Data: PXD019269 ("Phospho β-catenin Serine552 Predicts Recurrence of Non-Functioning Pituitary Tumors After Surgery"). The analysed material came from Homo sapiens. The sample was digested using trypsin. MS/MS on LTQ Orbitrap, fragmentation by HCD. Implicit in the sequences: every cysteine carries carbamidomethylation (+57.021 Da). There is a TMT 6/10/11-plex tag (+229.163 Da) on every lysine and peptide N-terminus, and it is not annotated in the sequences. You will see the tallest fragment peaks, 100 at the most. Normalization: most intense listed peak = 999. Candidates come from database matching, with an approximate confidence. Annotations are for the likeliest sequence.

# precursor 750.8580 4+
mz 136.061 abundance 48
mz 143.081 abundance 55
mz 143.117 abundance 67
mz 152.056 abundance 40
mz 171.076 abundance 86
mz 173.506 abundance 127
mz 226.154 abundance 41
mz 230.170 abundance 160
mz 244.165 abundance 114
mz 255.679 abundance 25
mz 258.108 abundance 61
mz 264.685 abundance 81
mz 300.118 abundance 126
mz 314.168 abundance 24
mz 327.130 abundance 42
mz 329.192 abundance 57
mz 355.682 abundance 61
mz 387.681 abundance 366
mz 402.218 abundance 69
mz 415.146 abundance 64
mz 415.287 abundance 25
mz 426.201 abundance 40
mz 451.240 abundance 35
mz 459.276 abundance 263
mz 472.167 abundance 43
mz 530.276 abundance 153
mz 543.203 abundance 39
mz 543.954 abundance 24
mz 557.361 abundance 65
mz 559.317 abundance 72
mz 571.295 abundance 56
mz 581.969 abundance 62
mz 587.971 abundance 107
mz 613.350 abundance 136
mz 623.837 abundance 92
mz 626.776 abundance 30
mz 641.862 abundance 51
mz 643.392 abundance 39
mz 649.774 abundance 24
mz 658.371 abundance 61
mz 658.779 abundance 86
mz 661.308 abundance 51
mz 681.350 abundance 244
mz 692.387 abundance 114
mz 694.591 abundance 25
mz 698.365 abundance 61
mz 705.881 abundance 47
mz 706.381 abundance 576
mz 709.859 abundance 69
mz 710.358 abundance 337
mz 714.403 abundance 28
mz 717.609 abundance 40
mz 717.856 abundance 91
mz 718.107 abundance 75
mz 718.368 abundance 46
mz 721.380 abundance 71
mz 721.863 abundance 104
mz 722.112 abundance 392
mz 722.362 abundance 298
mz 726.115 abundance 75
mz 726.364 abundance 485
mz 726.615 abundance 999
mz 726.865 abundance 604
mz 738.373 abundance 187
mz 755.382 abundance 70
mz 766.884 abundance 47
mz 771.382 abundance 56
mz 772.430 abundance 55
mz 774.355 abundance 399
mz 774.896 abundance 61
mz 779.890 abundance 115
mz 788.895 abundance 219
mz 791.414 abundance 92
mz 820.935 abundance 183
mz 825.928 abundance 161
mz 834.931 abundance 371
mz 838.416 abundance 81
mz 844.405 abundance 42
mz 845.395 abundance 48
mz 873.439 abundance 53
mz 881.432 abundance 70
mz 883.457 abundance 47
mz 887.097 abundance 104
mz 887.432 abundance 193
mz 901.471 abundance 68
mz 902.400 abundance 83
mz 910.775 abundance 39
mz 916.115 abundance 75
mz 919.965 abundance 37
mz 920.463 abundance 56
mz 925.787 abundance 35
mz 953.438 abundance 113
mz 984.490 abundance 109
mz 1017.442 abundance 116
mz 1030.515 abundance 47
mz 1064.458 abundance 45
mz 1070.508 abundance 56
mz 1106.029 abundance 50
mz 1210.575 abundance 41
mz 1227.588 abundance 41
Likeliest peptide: none found
Measured neutral mass: 2999.403 Da